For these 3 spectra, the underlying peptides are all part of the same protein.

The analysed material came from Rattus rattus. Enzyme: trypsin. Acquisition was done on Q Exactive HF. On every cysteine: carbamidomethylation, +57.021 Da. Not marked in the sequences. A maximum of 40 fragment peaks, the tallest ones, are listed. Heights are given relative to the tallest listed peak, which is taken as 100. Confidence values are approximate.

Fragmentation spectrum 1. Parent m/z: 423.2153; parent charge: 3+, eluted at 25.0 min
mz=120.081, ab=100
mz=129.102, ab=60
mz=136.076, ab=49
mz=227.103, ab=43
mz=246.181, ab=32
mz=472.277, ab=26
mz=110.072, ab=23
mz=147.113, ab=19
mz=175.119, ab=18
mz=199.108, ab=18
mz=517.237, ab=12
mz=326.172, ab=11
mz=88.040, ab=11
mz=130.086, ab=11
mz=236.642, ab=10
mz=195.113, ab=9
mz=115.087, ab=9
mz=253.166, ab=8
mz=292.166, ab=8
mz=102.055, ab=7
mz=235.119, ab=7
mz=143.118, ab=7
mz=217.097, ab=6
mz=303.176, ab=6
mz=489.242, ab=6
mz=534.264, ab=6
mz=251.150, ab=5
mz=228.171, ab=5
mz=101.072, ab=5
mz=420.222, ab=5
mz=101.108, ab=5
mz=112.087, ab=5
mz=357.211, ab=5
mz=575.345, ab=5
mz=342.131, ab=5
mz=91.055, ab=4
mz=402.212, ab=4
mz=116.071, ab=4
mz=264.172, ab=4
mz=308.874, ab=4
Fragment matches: 147.113 [y1]; 246.181 [y2]; 472.277 [y4]; 236.642 [y4++]; 292.166 [b2]; 420.222 [b3]; 534.264 [b4]; 129.102 [y1-H2O]; 130.086 [y1-NH3]; 228.171 [y2-H2O]; 357.211 [y3-H2O]; 402.212 [b3-H2O]; 517.237 [b4-NH3]; 101.108 [a1]; 264.172 [a2]; 199.108 [int. PE-CO]; 227.103 [int. PE]; 326.172 [int. PEV]; 342.131 [int. DPE]; 88.040 [immonium D]; 101.072 [immonium Q]; 102.055 [immonium E]; 120.081 [immonium F]; 136.076 [immonium Y]
Shortlist:
  KYQNFDPEVK - near certain, 99%

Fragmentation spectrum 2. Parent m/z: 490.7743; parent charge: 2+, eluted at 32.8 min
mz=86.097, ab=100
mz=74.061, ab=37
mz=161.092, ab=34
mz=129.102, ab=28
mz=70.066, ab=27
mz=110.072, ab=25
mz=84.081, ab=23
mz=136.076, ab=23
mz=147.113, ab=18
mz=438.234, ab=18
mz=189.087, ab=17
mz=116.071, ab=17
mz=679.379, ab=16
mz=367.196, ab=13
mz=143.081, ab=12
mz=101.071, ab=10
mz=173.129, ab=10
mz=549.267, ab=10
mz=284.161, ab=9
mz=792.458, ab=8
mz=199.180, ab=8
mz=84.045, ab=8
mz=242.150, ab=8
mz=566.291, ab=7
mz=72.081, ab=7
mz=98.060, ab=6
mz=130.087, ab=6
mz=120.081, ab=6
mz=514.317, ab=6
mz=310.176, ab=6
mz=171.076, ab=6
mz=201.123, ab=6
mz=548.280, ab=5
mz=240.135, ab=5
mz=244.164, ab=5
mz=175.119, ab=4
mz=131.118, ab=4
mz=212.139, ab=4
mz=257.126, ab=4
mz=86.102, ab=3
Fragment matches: 147.113 [y1]; 310.176 [y2]; 367.196 [y3]; 438.234 [y4]; 566.291 [y5]; 679.379 [y6]; 792.458 [y7]; 189.087 [b2]; 129.102 [y1-H2O]; 130.087 [y1-NH3]; 549.267 [y5-NH3]; 171.076 [b2-H2O]; 284.161 [b3-H2O]; 74.061 [a1]; 161.092 [a2]; 173.129 [int. SL-CO]; 201.123 [int. SL]; 242.150 [int. LQ]; 257.126 [int. QAG]; 84.045 [immonium Q-NH3]; 84.081 [immonium K-NH3]; 86.097 [immonium L/I]; 101.071 [immonium Q]; 136.076 [immonium Y]
Shortlist:
  TSLLQAGYK - near certain, 99%

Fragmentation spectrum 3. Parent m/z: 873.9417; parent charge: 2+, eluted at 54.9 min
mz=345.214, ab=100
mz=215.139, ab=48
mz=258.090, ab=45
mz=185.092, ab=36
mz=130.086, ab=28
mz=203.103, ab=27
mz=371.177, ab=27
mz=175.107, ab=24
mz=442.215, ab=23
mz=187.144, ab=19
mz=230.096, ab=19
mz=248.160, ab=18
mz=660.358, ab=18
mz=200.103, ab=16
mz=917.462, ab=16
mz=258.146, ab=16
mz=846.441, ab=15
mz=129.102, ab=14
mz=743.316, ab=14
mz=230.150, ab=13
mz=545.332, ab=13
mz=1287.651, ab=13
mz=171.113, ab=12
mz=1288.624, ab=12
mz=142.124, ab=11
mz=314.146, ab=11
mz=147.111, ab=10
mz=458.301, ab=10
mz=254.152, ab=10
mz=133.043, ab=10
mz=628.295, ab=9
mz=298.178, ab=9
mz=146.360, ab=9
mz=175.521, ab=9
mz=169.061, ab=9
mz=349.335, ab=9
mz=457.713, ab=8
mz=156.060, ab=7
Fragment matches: 147.111 [y1]; 248.160 [y2]; 345.214 [y3]; 458.301 [y4]; 545.332 [y5]; 660.358 [y6]; 846.441 [y7]; 917.462 [y8]; 1287.651 [y11]; 203.103 [b2]; 129.102 [y1-H2O]; 130.086 [y1-NH3]; 230.150 [y2-H2O]; 185.092 [b2-H2O]; 298.178 [b3-H2O]; 175.107 [a2]; 171.113 [int. LG]; 187.144 [int. TL-CO]; 215.139 [int. TL]; 230.096 [int. PC-CO]; 258.090 [int. PC]; 258.146 [int. LGS]; 371.177 [int. PCL]; 442.215 [int. PCLA]; 628.295 [int. PCLAW]; 743.316 [int. PCLAWD]; 133.043 [immonium C(cam)]
Shortlist:
  TTLGSPCLAWDSLPTK - near certain, 99%

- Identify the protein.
  Prothrombin (F2, P18292, Rattus norvegicus).

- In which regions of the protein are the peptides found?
  TTLGSPCLAWDSLPTK (230-245), KYQNFDPEVK (249-258), TSLLQAGYK (486-494).

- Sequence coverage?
  Residues covered: 35; residues in the protein: 617; coverage: 6%.